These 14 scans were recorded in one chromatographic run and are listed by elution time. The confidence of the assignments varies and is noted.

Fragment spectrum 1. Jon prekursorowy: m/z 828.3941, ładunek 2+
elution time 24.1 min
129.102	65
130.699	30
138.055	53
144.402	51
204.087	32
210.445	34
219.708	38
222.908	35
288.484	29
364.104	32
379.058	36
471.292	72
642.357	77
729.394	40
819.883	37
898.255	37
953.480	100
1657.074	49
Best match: VGSMDNVSHSPGGGNIK
Est. probability: 60%
Alternatives: anything else (prob. 40%)
Peak annotations: y7 at 642.36, y8 +S at 729.39, y10 +SH at 953.48, a2 at 129.10, prec-NH3(2+) at 819.88

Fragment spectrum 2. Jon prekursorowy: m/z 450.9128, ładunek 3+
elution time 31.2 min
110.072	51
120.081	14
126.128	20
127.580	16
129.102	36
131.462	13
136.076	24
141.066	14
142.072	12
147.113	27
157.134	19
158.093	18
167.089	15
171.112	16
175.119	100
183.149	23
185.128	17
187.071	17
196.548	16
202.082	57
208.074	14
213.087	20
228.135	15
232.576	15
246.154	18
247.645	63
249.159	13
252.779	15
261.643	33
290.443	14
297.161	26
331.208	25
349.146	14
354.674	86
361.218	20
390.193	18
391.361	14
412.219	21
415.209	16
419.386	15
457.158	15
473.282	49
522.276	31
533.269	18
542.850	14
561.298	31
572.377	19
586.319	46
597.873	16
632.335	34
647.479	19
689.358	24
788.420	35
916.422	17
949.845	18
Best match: DRLHADAVNLAR
Est. probability: 99%
PTMs: none; Formula: C56H95N21O18; Calculated mass: 1349.7164 Da; Share of listed intensity explained: 31%
Peak annotations: y1 +R at 175.12, y2 +A at 246.15, y4 +NL at 473.28, b4 at 522.28, b4(2+) at 261.64, b5(2+) +A at 297.16, b6(2+) +D at 354.67, b7(2+) +A at 390.19, y1-NH3 at 158.09, Imm-H at 110.07

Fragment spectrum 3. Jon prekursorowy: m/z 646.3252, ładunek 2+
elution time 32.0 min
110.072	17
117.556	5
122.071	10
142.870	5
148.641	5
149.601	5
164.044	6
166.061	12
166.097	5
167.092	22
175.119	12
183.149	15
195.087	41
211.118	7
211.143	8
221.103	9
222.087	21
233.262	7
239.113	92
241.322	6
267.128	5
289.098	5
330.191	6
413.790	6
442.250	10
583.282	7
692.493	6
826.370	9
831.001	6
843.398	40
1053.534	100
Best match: THPIPYTYGSR
Est. probability: 90%
PTMs: none; Formula: C59H86N16O17; Calculated mass: 1290.6357 Da; Share of listed intensity explained: 62%
Peak annotations: y1 +R at 175.12, y5 at 583.28, y7 +PY at 843.40, y9 +PI at 1053.53, b2 +TH at 239.11, y7-NH3 at 826.37, b2-H2O at 221.10, a2 at 211.12, internal PI-CO at 183.15, internal PI at 211.14, Imm-H at 110.07

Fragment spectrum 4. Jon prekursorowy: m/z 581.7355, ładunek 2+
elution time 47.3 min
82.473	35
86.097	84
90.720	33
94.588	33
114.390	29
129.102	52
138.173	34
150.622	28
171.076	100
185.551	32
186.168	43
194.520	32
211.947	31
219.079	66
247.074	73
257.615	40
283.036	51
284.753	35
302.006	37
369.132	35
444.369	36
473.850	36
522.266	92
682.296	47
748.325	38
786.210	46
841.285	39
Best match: DMAYC[+57.0215]PYSR
Est. probability: 90%
PTMs: carbamidomethylation on C5; Formula: C49H71N13O16S2; Calculated mass: 1161.4583 Da; Share of listed intensity explained: 22%
Peak annotations: y4 at 522.27, y5 +C[+57.0215] at 682.30, b2 +DM at 247.07, a2 at 219.08

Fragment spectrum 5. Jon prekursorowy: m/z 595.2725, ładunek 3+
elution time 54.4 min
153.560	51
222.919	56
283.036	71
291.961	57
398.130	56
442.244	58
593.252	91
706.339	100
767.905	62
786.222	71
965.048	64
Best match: DSSMSKDDLVLEDSSR
Est. probability: 60%
Alternatives: anything else (prob. 40%)
Peak annotations: y5 at 593.25, y6 +L at 706.34

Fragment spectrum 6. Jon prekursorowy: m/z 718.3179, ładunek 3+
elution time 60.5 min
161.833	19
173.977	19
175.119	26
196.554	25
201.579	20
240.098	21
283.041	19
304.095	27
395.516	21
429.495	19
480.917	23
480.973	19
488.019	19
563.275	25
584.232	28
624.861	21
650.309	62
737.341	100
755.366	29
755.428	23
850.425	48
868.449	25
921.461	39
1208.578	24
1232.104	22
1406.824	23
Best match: ESQQEQAGAGMDALSSAETSR
Est. probability: 90%
PTMs: none; Formula: C83H137N27O38S; Calculated mass: 2151.9339 Da; Share of listed intensity explained: 48%
Peak annotations: y1 +R at 175.12, y5 at 563.28, y6 +S at 650.31, y7 +S at 737.34, y8 +L at 850.43, y9 +A at 921.46, b5-H2O at 584.23, internal GMD at 304.10

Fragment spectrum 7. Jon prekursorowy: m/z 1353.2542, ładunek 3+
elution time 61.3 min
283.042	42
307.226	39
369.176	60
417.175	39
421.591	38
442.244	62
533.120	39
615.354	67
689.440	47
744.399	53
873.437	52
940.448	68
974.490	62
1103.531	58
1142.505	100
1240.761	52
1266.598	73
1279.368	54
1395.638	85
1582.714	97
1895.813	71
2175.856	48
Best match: SDPAAEQEASRPNTSYQDQSGEQGEEYETEEQLQAR
Est. probability: 90%
PTMs: none; Formula: C164H249N49O72; Calculated mass: 4056.7329 Da; Share of listed intensity explained: 52%
Peak annotations: y5 at 615.35, y6 +E at 744.40, y7 +E at 873.44, y8 +T at 974.49, y9 +E at 1103.53, y10 +Y at 1266.60, y11 +E at 1395.64, y16 at 1895.81, b11 at 1142.51, internal PAAE at 369.18

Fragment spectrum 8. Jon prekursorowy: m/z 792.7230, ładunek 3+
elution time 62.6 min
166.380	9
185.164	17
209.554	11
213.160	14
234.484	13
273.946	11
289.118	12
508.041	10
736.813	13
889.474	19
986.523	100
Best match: VITETDNSDSSQLPSSNLNQVK
Est. probability: 60%
Alternatives: anything else (prob. 40%)
Peak annotations: y8 at 889.47, y9 +P at 986.52, b2 +VI at 213.16, a2 at 185.16

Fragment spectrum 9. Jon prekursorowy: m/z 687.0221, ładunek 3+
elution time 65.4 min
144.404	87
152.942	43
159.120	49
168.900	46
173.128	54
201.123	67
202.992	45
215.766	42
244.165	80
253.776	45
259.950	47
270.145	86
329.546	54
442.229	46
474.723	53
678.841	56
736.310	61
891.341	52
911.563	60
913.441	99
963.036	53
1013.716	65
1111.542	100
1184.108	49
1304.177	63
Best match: ISSIAEPLHPTPPMGSEAPK
Est. probability: 60%
Alternatives: anything else (prob. 40%)
Peak annotations: y2 +PK at 244.17, y9 at 913.44, y11 +PT at 1111.54, b2 +IS at 201.12, b3-H2O at 270.15, a2 at 173.13

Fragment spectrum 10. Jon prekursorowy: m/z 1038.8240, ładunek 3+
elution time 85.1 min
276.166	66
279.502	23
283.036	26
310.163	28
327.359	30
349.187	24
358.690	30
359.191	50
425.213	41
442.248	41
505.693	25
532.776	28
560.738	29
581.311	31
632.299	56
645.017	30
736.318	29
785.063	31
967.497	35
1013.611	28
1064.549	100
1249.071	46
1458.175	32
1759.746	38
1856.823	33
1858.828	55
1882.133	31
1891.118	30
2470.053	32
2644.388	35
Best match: APAGGAPPPPPPGPPPPPMDLGGSSGGGDSGPDTR
Est. probability: 50%
Alternatives: PAAGGAPPPPPPGPPPPPMDLGGSSGGGDSGPDTR (prob. 10%); anything else (prob. 40%)
Peak annotations (best match): y2 +TR at 276.17, y6 at 632.30, y19 at 1759.75, b6 at 425.21, b13 at 1064.55, internal PPPG at 349.19

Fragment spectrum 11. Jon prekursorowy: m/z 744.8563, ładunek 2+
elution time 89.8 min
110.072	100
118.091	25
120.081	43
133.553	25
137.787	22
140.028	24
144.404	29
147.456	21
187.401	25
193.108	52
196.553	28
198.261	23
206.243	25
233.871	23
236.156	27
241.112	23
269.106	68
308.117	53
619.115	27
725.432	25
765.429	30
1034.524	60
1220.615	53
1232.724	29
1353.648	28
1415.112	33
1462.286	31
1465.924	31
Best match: HMWPGDLSAVYGR
Est. probability: 90%
PTMs: none; Formula: C67H97N19O18S; Calculated mass: 1487.6980 Da; Share of listed intensity explained: 34%
Peak annotations: y7 at 765.43, y10 +PGD at 1034.52, y11 +W at 1220.62, b2 +HM at 269.11, a2 at 241.11, Imm-H at 110.07

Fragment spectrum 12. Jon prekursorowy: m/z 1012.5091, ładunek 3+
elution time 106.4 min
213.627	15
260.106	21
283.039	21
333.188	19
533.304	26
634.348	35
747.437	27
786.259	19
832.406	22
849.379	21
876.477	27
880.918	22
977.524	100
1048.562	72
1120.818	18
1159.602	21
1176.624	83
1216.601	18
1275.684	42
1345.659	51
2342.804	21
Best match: LSSSESRIDQLETENAVQATELTSLGTR
Est. probability: 90%
PTMs: none; Formula: C124H211N37O51; Calculated mass: 3034.5055 Da; Share of listed intensity explained: 75%
Peak annotations: y3 +GTR at 333.19, y5 +SL at 533.30, y6 +T at 634.35, y7 +L at 747.44, y8 +E at 876.48, y9 +T at 977.52, y10 +A at 1048.56, y11 +Q at 1176.62, y12 +V at 1275.68, b12 at 1345.66, b16(2+) at 880.92, y11-NH3 at 1159.60

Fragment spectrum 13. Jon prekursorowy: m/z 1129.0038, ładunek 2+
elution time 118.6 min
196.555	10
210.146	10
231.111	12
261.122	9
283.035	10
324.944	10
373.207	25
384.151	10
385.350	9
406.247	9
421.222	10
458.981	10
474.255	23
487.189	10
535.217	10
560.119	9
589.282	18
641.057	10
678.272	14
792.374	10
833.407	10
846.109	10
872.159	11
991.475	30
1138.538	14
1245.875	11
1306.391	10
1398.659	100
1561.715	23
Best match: FTSGSSEYPYFGTMLDTPEK
Est. probability: 90%
PTMs: none; Formula: C102H145N21O35S; Calculated mass: 2255.9933 Da; Share of listed intensity explained: 60%
Peak annotations: y3 +PEK at 373.21, y4 +T at 474.26, y5 +D at 589.28, y7 +ML at 833.41, y9 +GT at 991.48, y10 +F at 1138.54, y12 +PY at 1398.66, y13 +Y at 1561.72, b2-H2O at 231.11, b7-H2O at 678.27, internal YP at 261.12

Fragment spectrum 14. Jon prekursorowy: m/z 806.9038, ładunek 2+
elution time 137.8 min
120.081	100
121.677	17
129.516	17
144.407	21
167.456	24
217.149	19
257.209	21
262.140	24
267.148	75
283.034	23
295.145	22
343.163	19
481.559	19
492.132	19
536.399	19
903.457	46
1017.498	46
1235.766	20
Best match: FFTSINWQDVIDK
Est. probability: 90%
PTMs: none; Formula: C76H109N17O22; Calculated mass: 1611.7933 Da; Share of listed intensity explained: 60%
Peak annotations: y2 +DK at 262.14, y7 at 903.46, y8 +N at 1017.50, b2 +FF at 295.15, a2 at 267.15, internal QDV at 343.16, Imm-F at 120.08

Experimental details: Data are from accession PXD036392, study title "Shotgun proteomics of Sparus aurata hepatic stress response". Organism(s): Sparus aurata. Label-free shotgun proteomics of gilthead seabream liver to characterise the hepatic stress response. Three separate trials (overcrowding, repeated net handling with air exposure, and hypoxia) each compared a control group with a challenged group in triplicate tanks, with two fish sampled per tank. Protease for the digest: trypsin. Spectra were acquired on Q Exactive.